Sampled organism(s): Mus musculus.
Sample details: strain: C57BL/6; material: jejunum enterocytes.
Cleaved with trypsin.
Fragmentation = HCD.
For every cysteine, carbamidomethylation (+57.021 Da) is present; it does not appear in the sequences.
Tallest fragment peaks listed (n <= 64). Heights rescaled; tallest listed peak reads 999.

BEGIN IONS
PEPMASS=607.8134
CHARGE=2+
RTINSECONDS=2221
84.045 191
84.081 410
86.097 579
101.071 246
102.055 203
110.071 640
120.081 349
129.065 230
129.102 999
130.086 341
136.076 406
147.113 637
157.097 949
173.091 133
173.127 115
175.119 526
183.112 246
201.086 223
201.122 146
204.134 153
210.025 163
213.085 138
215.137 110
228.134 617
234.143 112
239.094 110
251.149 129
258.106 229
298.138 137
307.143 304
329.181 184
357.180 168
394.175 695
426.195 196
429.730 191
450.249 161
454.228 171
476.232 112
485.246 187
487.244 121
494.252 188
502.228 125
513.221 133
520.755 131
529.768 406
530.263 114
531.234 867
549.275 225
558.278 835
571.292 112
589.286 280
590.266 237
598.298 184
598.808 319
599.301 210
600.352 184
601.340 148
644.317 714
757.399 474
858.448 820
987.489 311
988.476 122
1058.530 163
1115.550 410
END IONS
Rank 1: VGAETLLHSCK
P(correct): 99%
Elemental formula: C51H87N15O17S
Calculated mass: 1213.6125 Da
Explained intensity: 75%
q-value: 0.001
Species: Mus musculus
Precursor neutral mass: 1213.612 Da
Termini: one end was not made by the enzyme
Residues the ladder does not order: none
Fragment matches: 147.113 = y1; 307.143 = y2; 394.175 = y3; 531.234 = y4; 644.317 = y5; 757.399 = y6; 858.448 = y7; 429.730 = y7++; 987.489 = y8; 494.252 = y8++; 1058.530 = y9; 529.768 = y9++; 1115.550 = y10; 558.278 = y10++; 157.097 = b2; 228.134 = b3; 357.180 = b4; 130.086 = y1-NH3; 513.221 = y4-H2O; 485.246 = y8-H2O++; 549.275 = y10-H2O++; 129.102 = a2; 329.181 = a4; 598.808 = parent-H2O++; 599.301 = parent-NH3++; 101.071 = internal GA-CO; 129.065 = internal GA; 173.091 = internal AE-CO; 201.086 = internal AE; 215.137 = internal TL; 251.149 = internal LH; 258.106 = internal GAE; 84.045 = imm(E-H2O); 84.081 = imm(K-NH3); 86.097 = imm(L/I); 102.055 = imm(E); 110.071 = imm(H)